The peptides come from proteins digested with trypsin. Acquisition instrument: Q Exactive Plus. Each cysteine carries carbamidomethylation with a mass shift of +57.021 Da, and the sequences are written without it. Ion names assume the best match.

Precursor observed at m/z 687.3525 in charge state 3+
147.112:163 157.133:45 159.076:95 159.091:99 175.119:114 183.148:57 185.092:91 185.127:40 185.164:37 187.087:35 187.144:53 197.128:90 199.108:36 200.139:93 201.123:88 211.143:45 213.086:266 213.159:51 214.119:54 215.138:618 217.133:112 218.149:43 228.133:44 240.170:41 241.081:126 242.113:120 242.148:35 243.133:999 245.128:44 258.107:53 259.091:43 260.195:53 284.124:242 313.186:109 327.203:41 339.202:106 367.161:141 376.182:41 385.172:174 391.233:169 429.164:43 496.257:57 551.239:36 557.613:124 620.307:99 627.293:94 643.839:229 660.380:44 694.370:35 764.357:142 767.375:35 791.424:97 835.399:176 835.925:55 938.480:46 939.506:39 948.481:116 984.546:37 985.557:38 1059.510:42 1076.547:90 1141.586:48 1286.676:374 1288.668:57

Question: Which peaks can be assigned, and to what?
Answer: 147.11: y1 +K, 218.15: y2 +A, 496.26: y4 +FM, 627.29: y5 +M, 764.36: y6 +H, 835.40: y7 +A, 948.48: y8 +I, 1076.55: y9 +Q, 1286.68: y11 +PL, 643.84: y11^2, 694.37: y12^2 +T, 835.93: y15^2 +PDA, 557.61: y15^3, 243.13: b2 +IE, 200.14: y2-H2O, 201.12: y2-NH3, 1059.51: y9-NH3, 215.14: a2, 157.13: internal IA-CO, 183.15: internal PL-CO, 185.09: internal PD-CO, 185.13: internal IA, 199.11: internal TP, 211.14: internal PL, 213.09: internal PD, 217.13: internal FP-CO, 242.15: internal LQ, 245.13: internal FP, 284.12: internal PDA, 313.19: internal QIA, 339.20: internal PLQ, 385.17: internal PDAT, 660.38: internal PLQIAH

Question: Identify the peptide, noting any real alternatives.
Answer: IEFPDATPLQIAHMFMAK
Est. probability: 0.99